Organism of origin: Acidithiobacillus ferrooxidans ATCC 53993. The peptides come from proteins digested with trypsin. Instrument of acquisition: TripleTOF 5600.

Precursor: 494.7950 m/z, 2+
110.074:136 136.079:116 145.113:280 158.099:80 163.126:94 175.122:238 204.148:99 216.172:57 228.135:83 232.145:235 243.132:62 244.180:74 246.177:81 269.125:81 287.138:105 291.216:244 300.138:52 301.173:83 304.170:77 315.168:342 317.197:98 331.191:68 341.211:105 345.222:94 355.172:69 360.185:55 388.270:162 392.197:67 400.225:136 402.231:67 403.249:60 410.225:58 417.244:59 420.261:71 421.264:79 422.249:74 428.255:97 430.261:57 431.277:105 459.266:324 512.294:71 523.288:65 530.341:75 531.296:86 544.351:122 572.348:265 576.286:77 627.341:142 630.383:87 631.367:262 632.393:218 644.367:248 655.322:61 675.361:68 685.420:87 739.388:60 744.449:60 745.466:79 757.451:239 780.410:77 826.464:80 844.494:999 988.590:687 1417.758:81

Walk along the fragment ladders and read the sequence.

At charge 2+, a precursor m/z of 494.7950 gives a neutral mass of 987.575 Da.

y ladder, read from the C-terminal end, beginning with water plus a proton (19.018):
y1 175.122: +156.104 = R
y3 417.244: +242.122 = a gap (could be E + L/I, in either order)
y5 644.367: +227.123 = a gap (could be A + R, or L/I + N, or Q + V, in either order)
y6 757.451: +113.084 = L/I
Delta mass, final y ion to intact peptide (MH+): 231.13 = S with the terminal +144.10

The b ions, taken from the N-terminus, build up from a proton (1.007):
b2 345.222: +344.215 = a gap (could be L/I + S, or T + V, after taking off the terminal +144.10, in either order)
b3 459.266: +114.044 = N
b4 572.348: +113.082 = L/I
Mass difference, last b ion to MH+ minus H2O: 398.22 = a gap that this step does not resolve

From these steps alone: (+144.10)-SLNL[242.122]R. Any L could be I.

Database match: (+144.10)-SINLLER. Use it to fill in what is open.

- LE: calculated 242.127, observed 242.122
Calculated mass 987.583 Da; observed 987.575 Da.

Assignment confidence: almost certain, 99%
Assigned peaks:
* 175.122 = y_1
* 417.244 = y_3
* 644.367 = y_5
* 757.451 = y_6
* 345.222 = b_2
* 459.266 = b_3
* 572.348 = b_4
* 287.138 = y_2-NH3
* 627.341 = y_5-NH3
* 204.148 = a_1
* 431.277 = a_3
* 544.351 = a_4
* 988.590 = prec